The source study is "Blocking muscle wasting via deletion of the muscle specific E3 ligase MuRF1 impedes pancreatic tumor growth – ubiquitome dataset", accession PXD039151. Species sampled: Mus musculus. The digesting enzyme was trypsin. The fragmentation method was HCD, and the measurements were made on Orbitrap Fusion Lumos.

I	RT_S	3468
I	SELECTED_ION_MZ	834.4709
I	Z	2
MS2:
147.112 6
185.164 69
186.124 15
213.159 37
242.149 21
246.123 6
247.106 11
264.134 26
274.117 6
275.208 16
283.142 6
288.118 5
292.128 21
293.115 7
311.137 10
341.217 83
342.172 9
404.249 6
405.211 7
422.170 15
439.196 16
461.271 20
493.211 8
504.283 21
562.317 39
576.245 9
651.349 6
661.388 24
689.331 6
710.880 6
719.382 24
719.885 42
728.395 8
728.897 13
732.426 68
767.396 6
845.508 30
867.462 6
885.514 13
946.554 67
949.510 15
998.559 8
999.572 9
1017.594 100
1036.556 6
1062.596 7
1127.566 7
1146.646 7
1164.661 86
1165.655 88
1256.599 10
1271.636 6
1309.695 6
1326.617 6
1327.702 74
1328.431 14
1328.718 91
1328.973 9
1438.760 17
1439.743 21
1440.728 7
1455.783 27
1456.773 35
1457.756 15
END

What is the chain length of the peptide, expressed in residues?
The peptide is 15 residues long.

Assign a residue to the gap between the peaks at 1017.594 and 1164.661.
Gap of 147.067 observed, consistent with residue mass 147.068 for phenylalanine (F).

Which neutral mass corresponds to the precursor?
1666.927 Da. Working: subtract the proton mass 1.00728 from the m/z, then multiply by 2.

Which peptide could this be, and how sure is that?
VIQYFATIAVTGEKK - 0.99

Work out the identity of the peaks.
y1 (147.112) | a2 (185.164) | b2 (213.159) | internal IQ (242.149) | internal QY-CO (264.134) | y2 (275.208) | internal YF-CO (283.142) | internal TGE (288.118) | internal QY (292.128) | internal YF (311.137) | b3 (341.217) | y3 (404.249) | internal IQY (405.211) | internal QYF (439.196) | y4 (461.271) | b4 (504.283) | y5 (562.317) | b5 (651.349) | y6 (661.388) | y13-H2O(2+) (719.382) | y13-NH3(2+) (719.885) | y13(2+) (728.395) | y13(2+)+i (728.897) | y7 (732.426) | y8 (845.508) | y9 (946.554) | y10-H2O (999.572) | y10 (1017.594) | y11-H2O (1146.646) | y11 (1164.661) | y11+i (1165.655) | y13-NH3 (1438.760) | y13 (1455.783)

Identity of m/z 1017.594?
m/z 1017.594 is y10: the last 10 residues (ATIAVTGEKK), charge 1+.

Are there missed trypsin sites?
Cleavage was missed after K14, for a total of 1.

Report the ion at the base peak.
The peak at m/z 1017.594 belongs to y10, i.e. the last 10 residues (ATIAVTGEKK), charge 1+.

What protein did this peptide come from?
Myosin-1 (Myh1, Q5SX40), residues 192 to 206.